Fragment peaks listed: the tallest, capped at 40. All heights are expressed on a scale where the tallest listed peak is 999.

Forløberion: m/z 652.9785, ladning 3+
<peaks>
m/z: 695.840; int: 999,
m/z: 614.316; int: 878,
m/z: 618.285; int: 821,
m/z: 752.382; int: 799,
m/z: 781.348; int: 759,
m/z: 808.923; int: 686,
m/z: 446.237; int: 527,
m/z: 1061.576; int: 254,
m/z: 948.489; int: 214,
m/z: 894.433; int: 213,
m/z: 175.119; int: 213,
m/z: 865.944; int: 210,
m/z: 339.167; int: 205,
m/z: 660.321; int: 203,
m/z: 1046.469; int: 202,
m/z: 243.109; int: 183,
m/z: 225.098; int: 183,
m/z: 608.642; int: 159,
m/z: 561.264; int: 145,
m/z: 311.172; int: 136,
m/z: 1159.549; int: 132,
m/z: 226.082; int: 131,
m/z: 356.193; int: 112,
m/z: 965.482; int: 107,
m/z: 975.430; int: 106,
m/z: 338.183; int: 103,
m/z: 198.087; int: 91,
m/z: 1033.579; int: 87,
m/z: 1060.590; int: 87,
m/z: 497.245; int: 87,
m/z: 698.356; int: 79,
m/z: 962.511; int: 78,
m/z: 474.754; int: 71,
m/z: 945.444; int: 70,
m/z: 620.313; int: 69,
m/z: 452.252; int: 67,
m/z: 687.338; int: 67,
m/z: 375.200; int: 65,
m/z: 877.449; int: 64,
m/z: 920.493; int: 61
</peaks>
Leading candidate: QNLLAS[Phospho]REALYGDAAER [almost certain, 99%]
Elemental formula: C79H130N25O31P; Monoisotopic mass: 1955.9102 Da; Explained intensity: 73%; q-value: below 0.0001; Taxon: Mus musculus; Residues the ladder does not order: Q1-N2, L4-A9, A15-E16
Interpreted peaks: y(13)-H3PO4++ at 695.840; y(6) at 618.285; y(14)-H3PO4++ at 752.382; y(7) at 781.348; y(15)-H3PO4++ at 808.923; y(4) at 446.237; y(8) at 894.433; y(1) at 175.119; y(16)-H3PO4++ at 865.944; b(3)-NH3 at 339.167; y(12)-H3PO4++ at 660.321; b(9)-NH3 at 1046.469; b(2) at 243.109; b(2)-H2O at 225.098; y(5) at 561.264; b(10)-NH3 at 1159.549; b(2)-NH3 at 226.082; b(3) at 356.193; b(8)-NH3 at 975.430; b(3)-H2O at 338.183; p-H3PO4+++ at 620.313; b(4)-NH3 at 452.252; y(3) at 375.200

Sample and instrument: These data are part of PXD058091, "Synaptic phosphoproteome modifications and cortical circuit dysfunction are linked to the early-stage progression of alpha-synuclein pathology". The sample analysed here came from Mus musculus. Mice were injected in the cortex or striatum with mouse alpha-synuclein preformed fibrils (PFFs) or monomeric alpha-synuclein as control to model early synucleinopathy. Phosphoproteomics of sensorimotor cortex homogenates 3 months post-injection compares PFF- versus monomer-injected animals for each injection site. Sample conditions: strain: C57; material: sensorimotor cortex homogenate; treatment: alpha-synuclein preformed fibrils; time: 3 months post-injection; extract: phosphopeptide enrichment (PolyMAC). For digestion, trypsin was used. Mass spectrometer Orbitrap Fusion Lumos, fragmentation HCD.